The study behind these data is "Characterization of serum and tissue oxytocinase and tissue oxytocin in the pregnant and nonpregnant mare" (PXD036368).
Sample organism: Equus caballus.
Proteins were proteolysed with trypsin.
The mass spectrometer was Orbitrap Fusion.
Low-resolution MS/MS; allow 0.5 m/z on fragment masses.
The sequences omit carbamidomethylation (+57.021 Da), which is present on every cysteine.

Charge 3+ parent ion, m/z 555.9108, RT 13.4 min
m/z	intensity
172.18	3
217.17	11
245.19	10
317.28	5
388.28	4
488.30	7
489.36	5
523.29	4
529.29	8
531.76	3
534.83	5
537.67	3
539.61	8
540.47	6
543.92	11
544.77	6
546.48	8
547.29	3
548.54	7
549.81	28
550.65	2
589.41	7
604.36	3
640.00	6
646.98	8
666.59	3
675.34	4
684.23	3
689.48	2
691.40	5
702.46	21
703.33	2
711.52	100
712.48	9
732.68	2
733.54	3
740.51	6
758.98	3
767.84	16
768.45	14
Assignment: MIEDDHYASDTAAAR
Certainty: 0.99
Modifications: none; Formula: C68H104N20O27S; Bonds covered: 6 of 14; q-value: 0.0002; Protein match: Spectrin alpha, erythrocytic 1 (SPTA1, F6ZK25); Protein positions: 638-652; Neutral mass: 1664.711 Da
Marked peaks: y3 = 317.28, y4 = 388.28, y7 = 691.40, y12^2+ = 646.98, y13^2+ = 711.52, y14^2+ = 767.84, b2 = 245.19, b8^2+ = 488.30, b11^2+ = 640.00, b12^2+ = 675.34, a2 = 217.17